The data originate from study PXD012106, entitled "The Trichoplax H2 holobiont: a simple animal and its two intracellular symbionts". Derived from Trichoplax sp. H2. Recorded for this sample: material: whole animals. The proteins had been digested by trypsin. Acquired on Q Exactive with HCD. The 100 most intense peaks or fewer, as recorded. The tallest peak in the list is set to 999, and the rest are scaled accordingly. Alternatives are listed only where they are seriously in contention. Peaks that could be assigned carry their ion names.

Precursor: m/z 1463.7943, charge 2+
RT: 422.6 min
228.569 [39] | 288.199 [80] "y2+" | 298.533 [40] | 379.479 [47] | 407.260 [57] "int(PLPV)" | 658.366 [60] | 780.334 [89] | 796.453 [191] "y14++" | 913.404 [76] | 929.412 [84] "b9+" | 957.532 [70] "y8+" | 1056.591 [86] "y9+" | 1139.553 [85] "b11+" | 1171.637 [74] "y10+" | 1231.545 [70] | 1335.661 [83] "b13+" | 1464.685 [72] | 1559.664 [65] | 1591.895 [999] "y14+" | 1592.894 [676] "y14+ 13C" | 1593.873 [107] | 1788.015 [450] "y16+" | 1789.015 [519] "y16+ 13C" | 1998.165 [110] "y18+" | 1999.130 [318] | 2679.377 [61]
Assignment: LLSADEEGNPLPVPPLIDVGELEQLRL, probability 90%
Mods: none; Chemical formula: C131H216N32O43; Calculated mass: 2925.5699 Da; Error: +1.4 ppm; Bonds covered: 7 of 26; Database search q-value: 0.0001; Precursor neutral mass: 2925.574 Da; Residues the ladder does not order: L1-N9, P10-L11, P12-V13, P14-I17, G20-L25, R26-L27